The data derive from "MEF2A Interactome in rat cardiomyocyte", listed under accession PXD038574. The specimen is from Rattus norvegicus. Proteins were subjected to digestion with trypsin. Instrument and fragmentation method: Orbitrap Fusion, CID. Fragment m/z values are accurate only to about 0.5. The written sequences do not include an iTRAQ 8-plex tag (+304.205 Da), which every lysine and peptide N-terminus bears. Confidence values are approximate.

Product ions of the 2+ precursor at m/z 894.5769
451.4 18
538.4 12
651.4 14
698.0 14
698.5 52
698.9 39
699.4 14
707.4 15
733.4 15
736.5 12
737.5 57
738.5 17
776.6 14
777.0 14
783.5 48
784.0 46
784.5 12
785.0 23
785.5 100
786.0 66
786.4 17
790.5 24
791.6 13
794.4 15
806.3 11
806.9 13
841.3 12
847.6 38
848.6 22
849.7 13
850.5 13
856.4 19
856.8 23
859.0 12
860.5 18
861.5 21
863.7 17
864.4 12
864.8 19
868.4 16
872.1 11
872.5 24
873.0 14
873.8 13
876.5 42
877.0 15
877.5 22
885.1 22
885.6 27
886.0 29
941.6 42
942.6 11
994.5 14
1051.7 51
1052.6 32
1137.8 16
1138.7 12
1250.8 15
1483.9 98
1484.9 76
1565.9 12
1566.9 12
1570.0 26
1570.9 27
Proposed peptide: KGFPVLSK
Confidence: 98%
Mods: only the fixed ones | Molecular formula: C63[13C]21H142N19[15N]3O19 | Calculated monoisotopic mass: 1787.1437 Da | Mass error: -2.5 ppm | Cleavages seen: 6 of 7 | Order not shown by the fragments: P4-V5
Fragment matches:
451.4 18 y(1)+
538.4 12 y(2)+
651.4 14 y(3)+
698.0 14 n/a
698.5 52 n/a
698.9 39 n/a
699.4 14 n/a
707.4 15 n/a
733.4 15 y(4)-NH3+
736.5 12 n/a
737.5 57 b(1)+
738.5 17 b(1)+ isotope
776.6 14 b(2)-H2O+
777.0 14 n/a
783.5 48 n/a
784.0 46 n/a
784.5 12 n/a
785.0 23 n/a
785.5 100 n/a
786.0 66 n/a
786.4 17 n/a
790.5 24 n/a
791.6 13 n/a
794.4 15 b(2)+
806.3 11 n/a
806.9 13 n/a
841.3 12 n/a
847.6 38 y(5)+
848.6 22 y(5)+ isotope
849.7 13 n/a
850.5 13 n/a
856.4 19 n/a
856.8 23 n/a
859.0 12 n/a
860.5 18 n/a
861.5 21 n/a
863.7 17 n/a
864.4 12 n/a
864.8 19 n/a
868.4 16 n/a
872.1 11 n/a
872.5 24 n/a
873.0 14 n/a
873.8 13 n/a
876.5 42 n/a
877.0 15 n/a
877.5 22 n/a
885.1 22 n/a
885.6 27 precursor-H2O++
886.0 29 n/a
941.6 42 b(3)+
942.6 11 b(3)+ isotope
994.5 14 y(6)+
1051.7 51 y(7)+
1052.6 32 y(7)+ isotope
1137.8 16 b(5)+
1138.7 12 b(5)+ isotope
1250.8 15 b(6)+
1483.9 98 n/a
1484.9 76 n/a
1565.9 12 n/a
1566.9 12 n/a
1570.0 26 n/a
1570.9 27 n/a